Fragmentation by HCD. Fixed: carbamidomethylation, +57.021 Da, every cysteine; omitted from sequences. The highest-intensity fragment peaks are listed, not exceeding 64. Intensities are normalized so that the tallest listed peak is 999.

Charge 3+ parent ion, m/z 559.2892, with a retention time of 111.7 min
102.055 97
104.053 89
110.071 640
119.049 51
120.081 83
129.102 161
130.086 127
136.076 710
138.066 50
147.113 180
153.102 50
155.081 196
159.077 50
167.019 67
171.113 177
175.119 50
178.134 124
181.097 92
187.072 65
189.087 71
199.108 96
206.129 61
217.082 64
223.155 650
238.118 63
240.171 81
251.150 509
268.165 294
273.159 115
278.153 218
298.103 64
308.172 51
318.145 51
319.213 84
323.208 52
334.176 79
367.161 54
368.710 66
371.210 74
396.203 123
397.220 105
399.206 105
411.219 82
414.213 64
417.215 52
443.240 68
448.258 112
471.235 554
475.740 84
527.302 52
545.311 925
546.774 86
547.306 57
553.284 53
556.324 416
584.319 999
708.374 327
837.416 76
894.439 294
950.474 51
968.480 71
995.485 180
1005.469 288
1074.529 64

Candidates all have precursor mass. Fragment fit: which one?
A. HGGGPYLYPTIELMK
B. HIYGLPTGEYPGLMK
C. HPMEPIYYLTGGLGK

B = HIYGLPTGEYPGLMK.

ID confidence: firm
Fragment assignments: imm E at 102.055 | imm M at 104.053 | imm H at 110.071 | y(1)-H2O at 129.102 | y(1)-NH3 at 130.086 | imm Y at 136.076 | y(1) at 147.113 | PG internal at 155.081 | TG internal at 159.077 | GL internal at 171.113 | PT-H2O internal at 181.097 | GE internal at 187.072 | PT internal at 199.108 | a(2) at 223.155 | b(2) at 251.150 | GLP internal at 268.165 | y(5)²⁺ at 273.159 | y(2) at 278.153 | YPG internal at 318.145 | IYG internal at 334.176 | b(3)-H2O at 396.203 | PGLM internal at 399.206 | b(8)-H2O²⁺ at 411.219 | b(3) at 414.213 | a(4) at 443.240 | y(4) at 448.258 | b(4) at 471.235 | b(9)-H2O²⁺ at 475.740 | y(5) at 545.311 | y(10)²⁺ at 546.774 | prec-H2O³⁺ at 553.284 | a(5) at 556.324 | b(5) at 584.319 | y(6) at 708.374 | y(7) at 837.416 | y(8) at 894.439 | b(9)-H2O at 950.474 | b(9) at 968.480 | y(9) at 995.485 | y(10)-H2O at 1074.529